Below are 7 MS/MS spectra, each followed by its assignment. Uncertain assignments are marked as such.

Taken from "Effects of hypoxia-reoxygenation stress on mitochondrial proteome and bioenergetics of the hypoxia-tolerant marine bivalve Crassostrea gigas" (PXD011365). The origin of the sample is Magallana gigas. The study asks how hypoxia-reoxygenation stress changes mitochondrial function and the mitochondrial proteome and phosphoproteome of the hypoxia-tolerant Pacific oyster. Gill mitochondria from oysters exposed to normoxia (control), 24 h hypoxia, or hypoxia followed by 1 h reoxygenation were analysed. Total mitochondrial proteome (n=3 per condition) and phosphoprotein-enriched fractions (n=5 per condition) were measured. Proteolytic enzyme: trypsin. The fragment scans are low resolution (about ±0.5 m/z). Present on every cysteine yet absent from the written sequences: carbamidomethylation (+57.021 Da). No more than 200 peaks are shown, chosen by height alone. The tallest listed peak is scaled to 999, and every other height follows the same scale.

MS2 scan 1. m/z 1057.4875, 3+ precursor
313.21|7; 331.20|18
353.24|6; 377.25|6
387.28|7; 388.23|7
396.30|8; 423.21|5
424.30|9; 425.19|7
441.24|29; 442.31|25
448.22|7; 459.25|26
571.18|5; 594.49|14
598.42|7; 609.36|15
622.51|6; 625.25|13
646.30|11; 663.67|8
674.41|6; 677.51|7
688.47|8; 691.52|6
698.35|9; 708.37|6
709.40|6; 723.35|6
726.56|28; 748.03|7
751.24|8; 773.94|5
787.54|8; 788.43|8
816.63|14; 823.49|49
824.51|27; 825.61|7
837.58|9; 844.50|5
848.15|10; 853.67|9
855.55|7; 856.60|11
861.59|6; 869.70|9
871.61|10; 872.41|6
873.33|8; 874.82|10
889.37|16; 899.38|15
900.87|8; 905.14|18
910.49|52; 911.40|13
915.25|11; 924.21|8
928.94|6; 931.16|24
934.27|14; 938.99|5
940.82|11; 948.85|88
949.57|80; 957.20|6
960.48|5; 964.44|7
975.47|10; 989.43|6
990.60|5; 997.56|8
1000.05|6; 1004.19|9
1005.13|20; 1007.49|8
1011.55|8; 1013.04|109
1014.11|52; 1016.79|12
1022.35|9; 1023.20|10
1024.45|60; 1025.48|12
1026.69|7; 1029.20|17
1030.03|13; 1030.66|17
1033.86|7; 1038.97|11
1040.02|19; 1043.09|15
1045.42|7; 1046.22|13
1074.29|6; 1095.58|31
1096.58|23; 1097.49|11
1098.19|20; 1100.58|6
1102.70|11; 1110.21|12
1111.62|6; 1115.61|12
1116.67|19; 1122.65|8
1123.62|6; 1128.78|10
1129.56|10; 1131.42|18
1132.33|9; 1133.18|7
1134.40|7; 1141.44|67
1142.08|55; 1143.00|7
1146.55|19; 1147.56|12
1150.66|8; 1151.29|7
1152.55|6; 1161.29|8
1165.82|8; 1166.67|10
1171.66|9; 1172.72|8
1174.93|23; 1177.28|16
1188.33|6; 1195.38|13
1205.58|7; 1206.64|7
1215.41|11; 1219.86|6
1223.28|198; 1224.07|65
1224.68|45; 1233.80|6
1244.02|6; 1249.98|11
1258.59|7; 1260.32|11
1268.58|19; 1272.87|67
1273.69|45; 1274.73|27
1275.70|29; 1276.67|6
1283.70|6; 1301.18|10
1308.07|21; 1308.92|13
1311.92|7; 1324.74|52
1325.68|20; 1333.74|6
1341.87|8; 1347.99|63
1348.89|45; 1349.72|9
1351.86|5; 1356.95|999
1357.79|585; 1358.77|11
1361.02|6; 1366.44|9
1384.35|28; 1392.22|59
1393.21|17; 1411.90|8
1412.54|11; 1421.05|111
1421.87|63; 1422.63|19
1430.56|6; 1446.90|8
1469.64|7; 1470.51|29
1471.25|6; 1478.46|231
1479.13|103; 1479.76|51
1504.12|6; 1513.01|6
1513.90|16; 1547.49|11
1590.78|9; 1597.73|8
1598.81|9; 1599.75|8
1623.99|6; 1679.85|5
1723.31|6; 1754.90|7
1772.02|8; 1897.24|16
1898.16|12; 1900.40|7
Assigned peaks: 823.49 is y(7), 910.49 is y(8) +S, 1024.45 is y(9) +N, 1095.58 is y(10) +A, 1324.74 is y(12) +TQ, 948.85 is y(17)++, 1013.04 is y(18)++ +K, 1098.19 is y(20)++ +AV, 1141.44 is y(21)++ +S, 1223.28 is y(22)++ +Y, 1272.87 is y(23)++ +V, 1308.07 is y(24)++ +A, 1356.95 is y(25)++ +P, 1392.22 is y(26)++ +A, 1421.05 is y(27)++ +G, 441.24 is b(5)-NH3, 824.51 is y(7) isotope, 911.40 is y(8) isotope, 1025.48 is y(9) isotope, 1096.58 is y(10) isotope, 1325.68 is y(12) isotope
Candidate: SQNGAPAVYSAVKPSDSWTQANSPTGYEEK picked at isotope +1, probability 90%
Bond coverage: 15 of 29
Observed mass: 3169.441 Da (M+1 peak)

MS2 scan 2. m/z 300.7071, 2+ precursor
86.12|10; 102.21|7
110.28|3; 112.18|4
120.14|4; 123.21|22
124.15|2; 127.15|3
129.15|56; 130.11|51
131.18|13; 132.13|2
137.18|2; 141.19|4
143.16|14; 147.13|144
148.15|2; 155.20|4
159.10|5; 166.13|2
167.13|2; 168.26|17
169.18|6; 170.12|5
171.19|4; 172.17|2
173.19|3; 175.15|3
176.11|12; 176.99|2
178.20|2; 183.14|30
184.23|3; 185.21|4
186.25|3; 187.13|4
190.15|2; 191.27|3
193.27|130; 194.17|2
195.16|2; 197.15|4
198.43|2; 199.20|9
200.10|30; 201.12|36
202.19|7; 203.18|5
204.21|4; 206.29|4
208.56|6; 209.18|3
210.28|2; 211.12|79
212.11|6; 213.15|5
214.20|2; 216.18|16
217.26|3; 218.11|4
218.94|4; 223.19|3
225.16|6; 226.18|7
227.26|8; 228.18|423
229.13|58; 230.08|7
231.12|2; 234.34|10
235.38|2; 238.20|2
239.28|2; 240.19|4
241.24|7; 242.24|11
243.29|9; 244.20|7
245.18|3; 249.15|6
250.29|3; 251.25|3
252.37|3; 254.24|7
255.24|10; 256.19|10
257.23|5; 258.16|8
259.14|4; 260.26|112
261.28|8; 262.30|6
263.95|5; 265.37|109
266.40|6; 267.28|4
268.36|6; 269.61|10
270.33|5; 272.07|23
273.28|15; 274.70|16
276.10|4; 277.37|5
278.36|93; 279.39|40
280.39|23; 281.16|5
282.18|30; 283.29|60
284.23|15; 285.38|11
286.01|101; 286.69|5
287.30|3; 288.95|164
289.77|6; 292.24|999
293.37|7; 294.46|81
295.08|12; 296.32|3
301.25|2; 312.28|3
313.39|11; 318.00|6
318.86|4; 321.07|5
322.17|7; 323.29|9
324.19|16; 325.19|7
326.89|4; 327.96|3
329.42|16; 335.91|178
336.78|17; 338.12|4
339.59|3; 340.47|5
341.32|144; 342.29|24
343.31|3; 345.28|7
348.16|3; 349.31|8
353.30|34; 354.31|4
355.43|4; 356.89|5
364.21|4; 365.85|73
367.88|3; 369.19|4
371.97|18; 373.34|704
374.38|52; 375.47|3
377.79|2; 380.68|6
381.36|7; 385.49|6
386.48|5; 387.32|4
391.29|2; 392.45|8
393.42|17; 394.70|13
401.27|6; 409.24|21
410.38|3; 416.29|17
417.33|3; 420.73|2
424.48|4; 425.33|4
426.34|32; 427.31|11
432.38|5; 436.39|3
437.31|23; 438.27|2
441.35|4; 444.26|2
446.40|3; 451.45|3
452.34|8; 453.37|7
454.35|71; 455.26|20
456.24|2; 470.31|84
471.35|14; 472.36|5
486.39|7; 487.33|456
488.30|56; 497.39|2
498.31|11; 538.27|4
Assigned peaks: no assignments
Candidate: unidentified
Observed mass: 599.400 Da

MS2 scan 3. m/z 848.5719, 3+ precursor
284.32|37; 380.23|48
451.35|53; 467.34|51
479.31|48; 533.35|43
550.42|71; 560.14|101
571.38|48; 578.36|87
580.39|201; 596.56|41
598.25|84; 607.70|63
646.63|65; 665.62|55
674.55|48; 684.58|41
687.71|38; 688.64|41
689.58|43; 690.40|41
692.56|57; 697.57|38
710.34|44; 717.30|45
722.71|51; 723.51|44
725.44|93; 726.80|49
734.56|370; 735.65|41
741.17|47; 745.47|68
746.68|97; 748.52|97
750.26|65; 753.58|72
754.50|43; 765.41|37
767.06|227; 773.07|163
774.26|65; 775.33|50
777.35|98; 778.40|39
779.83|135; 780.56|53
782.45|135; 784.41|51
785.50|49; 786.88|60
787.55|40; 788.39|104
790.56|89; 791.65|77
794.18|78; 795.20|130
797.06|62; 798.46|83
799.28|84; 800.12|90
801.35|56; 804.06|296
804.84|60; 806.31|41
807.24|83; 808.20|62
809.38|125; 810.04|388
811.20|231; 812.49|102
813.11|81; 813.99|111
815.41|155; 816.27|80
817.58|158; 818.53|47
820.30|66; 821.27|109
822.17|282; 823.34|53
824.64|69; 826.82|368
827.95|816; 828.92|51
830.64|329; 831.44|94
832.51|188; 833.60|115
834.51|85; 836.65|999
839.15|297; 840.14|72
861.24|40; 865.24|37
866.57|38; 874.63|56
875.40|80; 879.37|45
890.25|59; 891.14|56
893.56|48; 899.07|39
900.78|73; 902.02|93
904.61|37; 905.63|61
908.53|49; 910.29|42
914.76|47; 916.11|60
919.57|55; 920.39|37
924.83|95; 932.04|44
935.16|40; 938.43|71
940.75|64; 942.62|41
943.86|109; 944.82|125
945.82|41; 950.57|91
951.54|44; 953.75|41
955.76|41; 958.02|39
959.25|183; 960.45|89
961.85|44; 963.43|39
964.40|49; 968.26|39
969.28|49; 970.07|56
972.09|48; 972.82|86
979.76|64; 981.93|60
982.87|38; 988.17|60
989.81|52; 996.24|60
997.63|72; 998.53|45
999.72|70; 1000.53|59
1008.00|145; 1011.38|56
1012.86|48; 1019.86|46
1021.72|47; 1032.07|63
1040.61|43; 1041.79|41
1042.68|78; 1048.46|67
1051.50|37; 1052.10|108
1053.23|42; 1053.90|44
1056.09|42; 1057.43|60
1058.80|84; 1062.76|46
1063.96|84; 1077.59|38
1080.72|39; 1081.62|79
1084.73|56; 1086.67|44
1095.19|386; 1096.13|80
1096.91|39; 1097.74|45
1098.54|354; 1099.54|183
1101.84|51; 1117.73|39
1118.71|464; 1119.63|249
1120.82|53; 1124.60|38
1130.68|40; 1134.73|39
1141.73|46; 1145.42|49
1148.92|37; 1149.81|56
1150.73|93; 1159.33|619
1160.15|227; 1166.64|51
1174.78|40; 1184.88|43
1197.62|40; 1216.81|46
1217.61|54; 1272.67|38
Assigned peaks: no assignments
Candidate: unidentified
Observed mass: 2542.694 Da

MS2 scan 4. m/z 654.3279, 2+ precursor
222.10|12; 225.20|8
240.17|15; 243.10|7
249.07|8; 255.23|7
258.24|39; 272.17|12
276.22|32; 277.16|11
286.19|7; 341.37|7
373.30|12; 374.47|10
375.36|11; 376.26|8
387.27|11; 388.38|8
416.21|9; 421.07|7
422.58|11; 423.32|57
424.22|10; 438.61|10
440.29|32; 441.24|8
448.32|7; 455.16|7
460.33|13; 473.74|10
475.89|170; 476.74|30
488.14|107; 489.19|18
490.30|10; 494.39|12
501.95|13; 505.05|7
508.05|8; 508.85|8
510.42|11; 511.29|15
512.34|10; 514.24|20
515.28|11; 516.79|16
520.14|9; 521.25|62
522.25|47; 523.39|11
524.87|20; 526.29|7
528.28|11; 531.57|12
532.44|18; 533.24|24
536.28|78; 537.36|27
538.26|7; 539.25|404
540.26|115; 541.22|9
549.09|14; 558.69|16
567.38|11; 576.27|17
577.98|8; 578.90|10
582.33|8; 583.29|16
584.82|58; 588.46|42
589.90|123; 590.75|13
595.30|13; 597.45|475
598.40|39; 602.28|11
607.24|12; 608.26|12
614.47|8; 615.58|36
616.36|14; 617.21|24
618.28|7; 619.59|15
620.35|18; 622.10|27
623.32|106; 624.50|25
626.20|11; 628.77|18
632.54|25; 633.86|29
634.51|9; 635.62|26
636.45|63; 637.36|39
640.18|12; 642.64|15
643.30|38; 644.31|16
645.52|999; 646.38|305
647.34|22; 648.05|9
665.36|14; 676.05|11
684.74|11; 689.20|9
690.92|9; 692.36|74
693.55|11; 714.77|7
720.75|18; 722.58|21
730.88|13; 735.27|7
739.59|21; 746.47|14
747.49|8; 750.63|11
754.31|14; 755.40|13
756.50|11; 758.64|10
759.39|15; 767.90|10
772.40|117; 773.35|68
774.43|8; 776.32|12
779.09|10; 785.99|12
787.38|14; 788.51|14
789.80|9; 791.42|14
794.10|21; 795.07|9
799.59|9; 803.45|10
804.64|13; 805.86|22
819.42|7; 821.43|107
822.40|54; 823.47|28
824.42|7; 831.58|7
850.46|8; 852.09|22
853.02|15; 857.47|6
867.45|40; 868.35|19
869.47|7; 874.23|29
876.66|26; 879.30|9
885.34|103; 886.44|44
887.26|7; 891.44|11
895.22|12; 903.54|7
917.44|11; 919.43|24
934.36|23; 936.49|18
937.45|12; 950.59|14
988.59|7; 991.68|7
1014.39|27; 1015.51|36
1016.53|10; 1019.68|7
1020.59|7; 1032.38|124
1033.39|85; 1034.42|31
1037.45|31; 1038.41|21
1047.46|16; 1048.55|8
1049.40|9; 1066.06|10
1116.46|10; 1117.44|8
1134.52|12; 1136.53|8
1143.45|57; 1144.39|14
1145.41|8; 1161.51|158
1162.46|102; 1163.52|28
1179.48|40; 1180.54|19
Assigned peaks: 276.22 is y(2) +EK, 423.32 is y(3) +F, 536.28 is y(4) +L, 475.89 is y(7)++ +REE, 533.24 is y(8)++ +D, 589.90 is y(9)++ +L, 643.30 is b(5), 772.40 is b(6) +E, 885.34 is b(7) +L, 1032.38 is b(8) +F, 1161.51 is b(9) +E, 867.45 is b(7)-H2O, 1014.39 is b(8)-H2O, 1015.51 is b(8)-NH3, 1143.45 is b(9)-H2O, 645.52 is precursor-H2O++, 424.22 is y(3) isotope, 537.36 is y(4) isotope, 644.31 is b(5) isotope, 773.35 is b(6) isotope, 868.35 is b(7)-H2O isotope, 886.44 is b(7) isotope, 1016.53 is b(8)-NH3 isotope, 1033.39 is b(8) isotope, 1144.39 is b(9)-H2O isotope, 1162.46 is b(9) isotope
Candidate: ELDREELFEK, probability 99%
Mass error: +0.6 ppm
Bond coverage: 8 of 9
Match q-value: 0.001
Observed mass: 1306.641 Da

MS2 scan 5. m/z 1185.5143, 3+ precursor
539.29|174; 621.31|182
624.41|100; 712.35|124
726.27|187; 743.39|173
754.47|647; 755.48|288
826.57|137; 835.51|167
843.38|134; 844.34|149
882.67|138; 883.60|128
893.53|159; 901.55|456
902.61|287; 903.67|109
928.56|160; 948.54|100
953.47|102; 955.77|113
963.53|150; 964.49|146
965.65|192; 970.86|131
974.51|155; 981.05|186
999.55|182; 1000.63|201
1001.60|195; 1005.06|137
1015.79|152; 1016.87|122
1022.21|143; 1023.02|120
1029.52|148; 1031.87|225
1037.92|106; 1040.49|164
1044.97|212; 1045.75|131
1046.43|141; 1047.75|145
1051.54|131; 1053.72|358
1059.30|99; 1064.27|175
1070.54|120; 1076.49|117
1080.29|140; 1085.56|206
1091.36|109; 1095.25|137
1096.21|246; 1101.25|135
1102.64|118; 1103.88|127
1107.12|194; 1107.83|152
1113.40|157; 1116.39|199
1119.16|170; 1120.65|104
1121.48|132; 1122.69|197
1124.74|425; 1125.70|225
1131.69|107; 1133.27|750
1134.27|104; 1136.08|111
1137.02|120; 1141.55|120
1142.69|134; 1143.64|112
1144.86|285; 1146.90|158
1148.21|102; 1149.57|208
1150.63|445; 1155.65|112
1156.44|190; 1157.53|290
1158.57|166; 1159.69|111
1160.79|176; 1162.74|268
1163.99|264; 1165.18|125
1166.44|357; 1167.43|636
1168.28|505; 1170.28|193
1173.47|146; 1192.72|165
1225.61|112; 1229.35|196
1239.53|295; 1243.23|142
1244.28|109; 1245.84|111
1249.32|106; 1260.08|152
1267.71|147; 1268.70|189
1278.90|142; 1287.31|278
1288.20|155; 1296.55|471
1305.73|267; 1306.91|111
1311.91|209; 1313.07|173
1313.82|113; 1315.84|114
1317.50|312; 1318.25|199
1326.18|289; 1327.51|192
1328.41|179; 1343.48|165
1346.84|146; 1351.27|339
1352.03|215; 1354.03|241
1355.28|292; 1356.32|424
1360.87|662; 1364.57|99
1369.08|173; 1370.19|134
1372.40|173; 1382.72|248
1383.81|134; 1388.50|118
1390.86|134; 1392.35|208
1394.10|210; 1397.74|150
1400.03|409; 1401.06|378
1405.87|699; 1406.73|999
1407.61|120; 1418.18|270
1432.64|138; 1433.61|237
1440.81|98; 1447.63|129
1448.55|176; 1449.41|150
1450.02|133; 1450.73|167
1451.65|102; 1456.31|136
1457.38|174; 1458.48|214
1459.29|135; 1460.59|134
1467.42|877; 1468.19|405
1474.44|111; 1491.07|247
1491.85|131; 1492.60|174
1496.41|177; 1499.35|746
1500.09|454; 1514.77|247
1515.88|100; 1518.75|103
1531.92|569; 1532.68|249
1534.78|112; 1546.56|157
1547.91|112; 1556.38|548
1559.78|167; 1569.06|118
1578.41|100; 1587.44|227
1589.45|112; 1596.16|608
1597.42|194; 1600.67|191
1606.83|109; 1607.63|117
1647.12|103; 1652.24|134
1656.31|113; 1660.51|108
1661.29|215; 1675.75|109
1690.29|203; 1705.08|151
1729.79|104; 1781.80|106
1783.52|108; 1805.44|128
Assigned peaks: no assignments
Candidate: not identified
Observed mass: 3553.521 Da

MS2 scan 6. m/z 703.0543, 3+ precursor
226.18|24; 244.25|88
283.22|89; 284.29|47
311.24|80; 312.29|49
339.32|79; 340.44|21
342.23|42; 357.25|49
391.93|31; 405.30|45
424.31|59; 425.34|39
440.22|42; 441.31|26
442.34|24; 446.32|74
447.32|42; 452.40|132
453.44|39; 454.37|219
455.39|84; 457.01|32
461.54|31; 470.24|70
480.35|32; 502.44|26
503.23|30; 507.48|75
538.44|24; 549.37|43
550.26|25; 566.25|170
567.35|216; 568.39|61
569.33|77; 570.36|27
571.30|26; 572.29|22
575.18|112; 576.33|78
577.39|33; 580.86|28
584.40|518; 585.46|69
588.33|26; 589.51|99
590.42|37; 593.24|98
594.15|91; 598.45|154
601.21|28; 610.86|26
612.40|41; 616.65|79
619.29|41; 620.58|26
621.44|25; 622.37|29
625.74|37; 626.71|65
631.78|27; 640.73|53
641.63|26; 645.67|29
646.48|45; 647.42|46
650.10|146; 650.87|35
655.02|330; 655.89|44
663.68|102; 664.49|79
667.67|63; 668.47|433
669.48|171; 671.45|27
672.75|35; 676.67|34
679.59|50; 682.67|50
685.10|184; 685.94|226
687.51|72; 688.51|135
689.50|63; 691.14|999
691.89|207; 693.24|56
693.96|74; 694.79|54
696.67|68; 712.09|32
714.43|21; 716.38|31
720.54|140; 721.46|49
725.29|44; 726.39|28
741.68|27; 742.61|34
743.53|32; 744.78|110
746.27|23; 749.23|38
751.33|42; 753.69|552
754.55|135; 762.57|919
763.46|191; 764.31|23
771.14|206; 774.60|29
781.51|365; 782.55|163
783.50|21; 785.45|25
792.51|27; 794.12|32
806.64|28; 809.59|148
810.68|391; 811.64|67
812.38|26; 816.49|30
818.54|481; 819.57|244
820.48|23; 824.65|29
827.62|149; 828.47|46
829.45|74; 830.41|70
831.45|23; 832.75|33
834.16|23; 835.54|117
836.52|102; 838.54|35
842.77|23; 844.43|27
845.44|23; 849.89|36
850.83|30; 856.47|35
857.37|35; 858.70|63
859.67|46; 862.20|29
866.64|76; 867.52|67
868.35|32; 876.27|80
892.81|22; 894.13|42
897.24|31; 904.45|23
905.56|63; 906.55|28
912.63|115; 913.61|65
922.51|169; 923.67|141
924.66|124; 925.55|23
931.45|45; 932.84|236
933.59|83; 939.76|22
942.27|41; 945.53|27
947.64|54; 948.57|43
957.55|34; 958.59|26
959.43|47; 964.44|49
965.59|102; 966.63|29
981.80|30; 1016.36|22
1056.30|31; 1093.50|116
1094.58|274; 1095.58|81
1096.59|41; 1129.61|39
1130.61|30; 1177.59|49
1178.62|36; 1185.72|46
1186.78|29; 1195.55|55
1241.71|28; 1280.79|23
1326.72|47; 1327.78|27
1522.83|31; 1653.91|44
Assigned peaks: 244.25 is y(2) +PK, 454.37 is y(4) +PI, 567.35 is y(5) +I, 668.47 is y(6) +T, 781.51 is y(7) +L, 912.63 is y(8) +M, 593.24 is y(11)++ +NGT, 932.84 is y(17)++, 470.24 is b(4), 584.40 is b(5) +N, 922.51 is b(8) +PQI, 1093.50 is b(10) +NG, 663.68 is b(12)++ +TM, 566.25 is b(5)-H2O, 455.39 is y(4) isotope, 568.39 is y(5) isotope, 585.46 is b(5) isotope, 669.48 is y(6) isotope, 782.55 is y(7) isotope, 913.61 is y(8) isotope
Candidate: ELNLNPQINGTMLTIPIPK picked at isotope +1, probability 90%
Bond coverage: 11 of 18
Observed mass: 2106.141 Da (M+1 peak)

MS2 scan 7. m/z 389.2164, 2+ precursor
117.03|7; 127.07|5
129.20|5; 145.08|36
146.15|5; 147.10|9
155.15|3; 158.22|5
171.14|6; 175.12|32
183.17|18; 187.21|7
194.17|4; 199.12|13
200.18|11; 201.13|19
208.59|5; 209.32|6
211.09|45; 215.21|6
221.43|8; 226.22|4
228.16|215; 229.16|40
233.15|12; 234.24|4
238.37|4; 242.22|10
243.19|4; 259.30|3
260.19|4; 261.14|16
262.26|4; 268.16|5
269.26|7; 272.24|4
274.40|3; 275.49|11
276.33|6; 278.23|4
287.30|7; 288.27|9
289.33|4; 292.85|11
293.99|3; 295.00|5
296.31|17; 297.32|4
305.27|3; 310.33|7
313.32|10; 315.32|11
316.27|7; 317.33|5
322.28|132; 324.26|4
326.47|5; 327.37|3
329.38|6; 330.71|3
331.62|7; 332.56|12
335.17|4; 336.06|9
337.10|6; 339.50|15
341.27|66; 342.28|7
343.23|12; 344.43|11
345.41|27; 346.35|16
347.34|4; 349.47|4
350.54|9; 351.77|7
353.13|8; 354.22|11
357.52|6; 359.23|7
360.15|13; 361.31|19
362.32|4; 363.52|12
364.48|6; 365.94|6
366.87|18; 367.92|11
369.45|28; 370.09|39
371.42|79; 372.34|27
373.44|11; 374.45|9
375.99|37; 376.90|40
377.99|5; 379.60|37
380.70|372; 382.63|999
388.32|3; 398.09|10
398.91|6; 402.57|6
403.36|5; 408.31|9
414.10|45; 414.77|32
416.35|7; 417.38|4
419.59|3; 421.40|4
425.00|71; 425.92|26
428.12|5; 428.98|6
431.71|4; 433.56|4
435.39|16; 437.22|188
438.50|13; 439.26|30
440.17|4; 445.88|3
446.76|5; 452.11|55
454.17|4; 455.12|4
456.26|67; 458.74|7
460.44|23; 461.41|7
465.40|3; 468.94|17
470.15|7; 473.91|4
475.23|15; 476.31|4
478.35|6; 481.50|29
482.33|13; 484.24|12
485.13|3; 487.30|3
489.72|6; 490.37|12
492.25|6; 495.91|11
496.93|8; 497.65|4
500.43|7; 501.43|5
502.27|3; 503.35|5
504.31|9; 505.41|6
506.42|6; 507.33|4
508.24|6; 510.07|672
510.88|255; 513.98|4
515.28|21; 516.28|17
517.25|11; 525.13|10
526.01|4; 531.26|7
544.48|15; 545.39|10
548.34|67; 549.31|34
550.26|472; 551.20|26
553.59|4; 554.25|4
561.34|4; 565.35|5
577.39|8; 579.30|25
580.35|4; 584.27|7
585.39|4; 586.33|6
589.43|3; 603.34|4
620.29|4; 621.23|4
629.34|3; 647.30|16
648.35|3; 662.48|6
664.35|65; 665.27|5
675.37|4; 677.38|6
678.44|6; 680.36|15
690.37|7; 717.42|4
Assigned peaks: 175.12 is y(1) +R, 322.28 is y(2) +F, 664.35 is y(6), 229.16 is b(2) +LD, 456.26 is b(5) +GLG, 211.09 is b(2)-H2O, 380.70 is precursor-H2O++, 665.27 is y(6) isotope
Candidate: LDGLGFR, probability 45%
Observed mass: 776.418 Da